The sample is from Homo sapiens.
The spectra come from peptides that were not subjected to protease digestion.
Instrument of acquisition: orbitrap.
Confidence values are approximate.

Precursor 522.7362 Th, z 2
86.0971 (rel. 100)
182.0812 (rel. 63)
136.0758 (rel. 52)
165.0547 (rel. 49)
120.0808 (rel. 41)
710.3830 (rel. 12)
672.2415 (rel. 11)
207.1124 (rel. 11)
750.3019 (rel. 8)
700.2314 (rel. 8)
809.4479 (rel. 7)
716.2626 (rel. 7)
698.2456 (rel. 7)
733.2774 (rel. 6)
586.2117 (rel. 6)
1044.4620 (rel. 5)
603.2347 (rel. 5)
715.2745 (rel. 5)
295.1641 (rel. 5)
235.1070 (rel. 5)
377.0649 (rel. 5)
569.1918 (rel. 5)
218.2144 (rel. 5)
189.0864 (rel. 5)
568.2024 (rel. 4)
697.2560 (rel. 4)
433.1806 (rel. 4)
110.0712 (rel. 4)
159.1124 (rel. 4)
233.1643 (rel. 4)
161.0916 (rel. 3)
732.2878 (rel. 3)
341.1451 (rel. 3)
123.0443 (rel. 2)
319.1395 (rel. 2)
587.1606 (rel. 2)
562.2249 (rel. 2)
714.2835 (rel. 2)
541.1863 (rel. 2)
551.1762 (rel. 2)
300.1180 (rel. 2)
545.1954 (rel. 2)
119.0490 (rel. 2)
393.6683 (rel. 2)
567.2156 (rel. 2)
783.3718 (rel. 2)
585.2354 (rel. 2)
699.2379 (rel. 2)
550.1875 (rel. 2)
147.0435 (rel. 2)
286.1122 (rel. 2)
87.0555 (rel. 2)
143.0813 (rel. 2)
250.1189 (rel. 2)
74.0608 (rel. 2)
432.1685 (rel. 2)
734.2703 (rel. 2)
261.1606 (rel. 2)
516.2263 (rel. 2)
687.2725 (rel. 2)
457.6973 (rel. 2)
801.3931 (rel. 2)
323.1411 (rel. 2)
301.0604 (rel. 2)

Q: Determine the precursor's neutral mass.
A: Multiplying (m/z − 1.00728) by 2 gives a neutral mass of 1043.458 Da.

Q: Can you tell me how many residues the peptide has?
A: 9 residues long.

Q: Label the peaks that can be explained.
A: y1 182.0812, y2 295.1641, b2 189.0864, b4 432.1685, b6 603.2347, b7 750.3019, b3-H2O 300.1180, b6-NH3 586.2117, b7-H2O 732.2878, b7-NH3 733.2774, a2 161.0916, parent 1044.4620, internal-FL-CO 233.1643, internal-FL 261.1606, internal-NGN 286.1122, internal-GNF 319.1395, internal-NGNF 433.1806, imm T 74.0608, imm L/I 86.0971, imm N 87.0555, imm F 120.0808, imm Y 136.0758

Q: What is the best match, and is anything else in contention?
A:
- STENGNFLY (99%)

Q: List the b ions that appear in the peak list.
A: b2, b4, b6 and b7.

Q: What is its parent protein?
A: BLOC-3 complex member HPS1 (HPS1, Q92902), residues 73 to 81.

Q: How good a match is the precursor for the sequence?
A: The mass error is +1.8 ppm, as the calculated m/z is 522.7353.